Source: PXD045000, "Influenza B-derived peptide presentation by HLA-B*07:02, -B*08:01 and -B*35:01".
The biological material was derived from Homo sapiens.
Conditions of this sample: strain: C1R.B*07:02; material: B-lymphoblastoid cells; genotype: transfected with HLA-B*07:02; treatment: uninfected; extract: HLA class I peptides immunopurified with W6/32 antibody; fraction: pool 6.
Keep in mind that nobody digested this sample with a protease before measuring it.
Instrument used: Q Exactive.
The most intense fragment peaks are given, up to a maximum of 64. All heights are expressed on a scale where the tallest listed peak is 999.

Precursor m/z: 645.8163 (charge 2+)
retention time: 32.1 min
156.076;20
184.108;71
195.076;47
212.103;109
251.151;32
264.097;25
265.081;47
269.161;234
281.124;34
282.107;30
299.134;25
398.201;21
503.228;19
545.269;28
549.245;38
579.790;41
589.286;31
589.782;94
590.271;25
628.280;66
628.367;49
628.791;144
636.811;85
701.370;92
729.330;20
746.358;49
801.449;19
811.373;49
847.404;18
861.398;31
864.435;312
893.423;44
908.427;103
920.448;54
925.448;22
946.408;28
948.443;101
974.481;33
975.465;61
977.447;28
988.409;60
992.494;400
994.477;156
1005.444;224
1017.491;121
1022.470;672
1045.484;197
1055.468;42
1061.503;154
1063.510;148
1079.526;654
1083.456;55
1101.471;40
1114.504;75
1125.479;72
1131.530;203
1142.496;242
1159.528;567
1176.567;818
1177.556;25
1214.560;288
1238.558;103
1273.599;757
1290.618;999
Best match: NPSQYRFEHL (confidence 99%)
Mods: none | Elemental formula: C58H83N17O17 | Precursor mass error: +2.1 ppm | Share of listed intensity explained: 69% | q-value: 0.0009 | Residues the ladder does not order: none
Assignments: 269.161 (y2), 398.201 (y3), 545.269 (y4), 701.370 (y5), 864.435 (y6), 992.494 (y7), 1079.526 (y8), 1176.567 (y9), 212.103 (b2), 299.134 (b3), 746.358 (b6), 893.423 (b7), 1022.470 (b8), 1159.528 (b9), 251.151 (y2-H2O), 847.404 (y6-NH3), 974.481 (y7-H2O), 975.465 (y7-NH3), 1061.503 (y8-H2O), 579.790 (y9-H2O++), 195.076 (b2-NH3), 281.124 (b3-H2O), 282.107 (b3-NH3), 729.330 (b6-NH3), 1005.444 (b8-NH3), 503.228 (b8-NH3++), 1142.496 (b9-NH3), 184.108 (a2), 994.477 (a8), 1131.530 (a9), 636.811 (precursor-H2O++), 1290.618 (precursor)